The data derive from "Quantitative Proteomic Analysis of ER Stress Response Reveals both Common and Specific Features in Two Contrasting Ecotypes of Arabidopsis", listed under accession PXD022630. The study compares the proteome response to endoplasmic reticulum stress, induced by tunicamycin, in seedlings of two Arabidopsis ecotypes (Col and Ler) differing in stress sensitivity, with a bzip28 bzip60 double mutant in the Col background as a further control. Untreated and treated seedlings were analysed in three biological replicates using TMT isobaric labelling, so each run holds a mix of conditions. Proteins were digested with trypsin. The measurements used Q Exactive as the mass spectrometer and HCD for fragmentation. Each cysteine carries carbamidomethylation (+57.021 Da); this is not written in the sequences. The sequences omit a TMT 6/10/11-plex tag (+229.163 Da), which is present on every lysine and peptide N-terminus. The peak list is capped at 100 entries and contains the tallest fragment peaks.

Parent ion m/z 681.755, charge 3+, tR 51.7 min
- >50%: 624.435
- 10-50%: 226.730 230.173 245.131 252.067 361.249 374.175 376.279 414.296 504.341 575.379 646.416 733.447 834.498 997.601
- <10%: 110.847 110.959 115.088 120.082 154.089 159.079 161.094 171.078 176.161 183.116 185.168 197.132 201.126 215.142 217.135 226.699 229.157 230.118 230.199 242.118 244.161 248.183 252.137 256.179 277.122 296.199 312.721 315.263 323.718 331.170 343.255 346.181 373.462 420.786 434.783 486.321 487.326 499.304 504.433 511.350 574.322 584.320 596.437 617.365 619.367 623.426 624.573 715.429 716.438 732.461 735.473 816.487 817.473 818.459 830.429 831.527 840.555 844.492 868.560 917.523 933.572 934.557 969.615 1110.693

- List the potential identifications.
  LAPLPFELVTSAAQK, near certain

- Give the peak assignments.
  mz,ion
624.435,b4
374.175,internal-PFE
997.601,b7
575.379,y3
504.341,y2
376.279,y1
834.498,y6
230.173,intact tag
733.447,y5
646.416,y4
414.296,b2
245.131,internal-PF
217.135,internal-PF-CO
868.560,b6
596.437,a4
1110.693,b8
120.082,immonium F
343.255,b1
933.572,y7
201.126,internal-VT
511.350,b3
969.615,a7
817.473,y6-NH3
816.487,y6-H2O
840.555,a6
183.116,internal-VT-H2O
584.320,internal-PLPFE
331.170,internal-TSAA
277.122,internal-FE
244.161,y2-NH3²⁺
159.079,internal-SA
230.118,internal-SAA
315.263,a1

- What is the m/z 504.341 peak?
  That peak, m/z 504.341, is y2: the last 2 residues (QK), charge 1+.

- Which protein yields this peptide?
  Coiled-coil domain-containing protein SCD2 (SCD2, Q8RWD5), residues 380 to 394; the same sequence is also encoded elsewhere (other genes: 2).